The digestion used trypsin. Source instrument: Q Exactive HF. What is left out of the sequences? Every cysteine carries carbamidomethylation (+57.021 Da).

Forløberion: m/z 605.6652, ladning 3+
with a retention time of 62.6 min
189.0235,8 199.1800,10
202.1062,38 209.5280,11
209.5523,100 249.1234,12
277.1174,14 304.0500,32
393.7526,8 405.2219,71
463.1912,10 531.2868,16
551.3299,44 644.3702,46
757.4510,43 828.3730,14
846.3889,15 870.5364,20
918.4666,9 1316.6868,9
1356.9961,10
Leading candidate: FEEGVGKPAKQLQDLR - 90%
Elemental formula: C80H131N23O25 | Explained intensity: 18% | Bond coverage: 4 of 15 | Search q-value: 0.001 | Observed mass: 1813.974 Da
Ions assigned:
- 249.1234: a2
- 277.1174: b2
- 463.1912: b4
- 531.2868: y4
- 644.3702: y5